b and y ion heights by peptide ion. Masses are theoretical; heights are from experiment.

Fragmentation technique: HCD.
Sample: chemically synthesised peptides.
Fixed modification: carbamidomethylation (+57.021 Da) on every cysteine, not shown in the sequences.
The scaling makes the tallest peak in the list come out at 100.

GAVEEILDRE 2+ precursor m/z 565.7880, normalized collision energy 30
129.066:8% = b2+
148.060:13% = y1+
228.134:38% = b3+
304.162:19% = y2+
323.182:2% = y5++
357.177:13% = b4+
419.188:40% = y3+
486.219:12% = b5+
501.759:4% = y8++
532.273:78% = y4+
599.304:7% = b6+
645.357:66% = y5+
712.388:1% = b7+
774.399:89% = y6+
903.442:100% = y7+
983.516:4% = b9+
1002.510:11% = y8+

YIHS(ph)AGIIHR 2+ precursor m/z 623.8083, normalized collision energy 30
175.119:18% = y1+
277.155:5% = b2+
312.178:11% = y2+
414.214:35% = b3+
425.262:15% = y3+
485.735:100% = y8++
538.346:3% = y4+
542.277:10% = y9++
595.367:25% = y5+
666.405:23% = y6+
822.355:3% = b7+
833.403:25% = y7+
935.439:3% = b8+
970.462:7% = y8+
1072.498:4% = b9+

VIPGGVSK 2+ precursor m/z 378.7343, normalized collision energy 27
147.113:2% = y1+
213.160:14% = b2+
234.145:5% = y2+
272.658:65% = y6++
390.235:3% = y4+
447.256:11% = y5+
544.309:100% = y6+

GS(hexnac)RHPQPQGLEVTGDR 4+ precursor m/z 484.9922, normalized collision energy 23
175.119:7% = y1+
224.611:17% = y4++
274.145:13% = y5++
290.146:2% = y2+
347.167:49% = y3+
364.512:2% = b8+++
383.520:6% = b9+++
421.214:2% = b10+++
448.215:94% = y4+
464.229:2% = b11+++
530.934:6% = b13+++
536.275:2% = y10++
546.265:5% = b8++
547.283:45% = y5+
574.776:83% = b9++
631.318:48% = b10++
641.300:3% = b4+
676.326:25% = y6+
695.839:100% = b11++
745.373:17% = b12++
866.411:5% = b6+

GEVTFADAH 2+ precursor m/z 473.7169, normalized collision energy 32
156.077:100% = y1+
187.071:74% = b2+
227.114:39% = y2+
286.140:15% = b3+
342.141:23% = y3+
413.178:41% = y4+
560.246:45% = y5+
661.294:61% = y6+
760.362:20% = y7+

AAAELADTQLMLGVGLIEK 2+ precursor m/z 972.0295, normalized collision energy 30
143.081:23% = b2+
147.113:20% = y1+
214.119:39% = b3+
276.155:25% = y2+
343.161:68% = b4+
389.239:34% = y3+
456.245:41% = b5+
502.324:15% = y4+
527.282:18% = b6+
559.345:79% = y5+
642.309:9% = b7+
658.413:16% = y6+
715.435:100% = y7+
743.357:6% = b8+
828.519:53% = y8+
871.416:10% = b9+
959.559:67% = y9+
984.500:14% = b10+
1072.643:68% = y10+
1200.702:25% = y11+
1301.750:37% = y12+
1416.777:53% = y13+
1487.814:56% = y14+
1600.898:9% = y15+

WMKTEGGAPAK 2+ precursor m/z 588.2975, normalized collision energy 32
147.113:20% = y1+
218.150:5% = y2+
315.203:41% = y3+
318.127:9% = b2+
365.690:1% = y8++
386.240:5% = y4+
429.738:34% = y9++
443.261:2% = y5+
495.258:13% = y10++
500.283:24% = y6+
515.245:100% = b10++
547.270:17% = b4+
629.325:22% = y7+
676.312:3% = b5+
730.373:73% = y8+
858.468:73% = y9+
861.392:12% = b8+
989.508:24% = y10+
1029.482:8% = b10+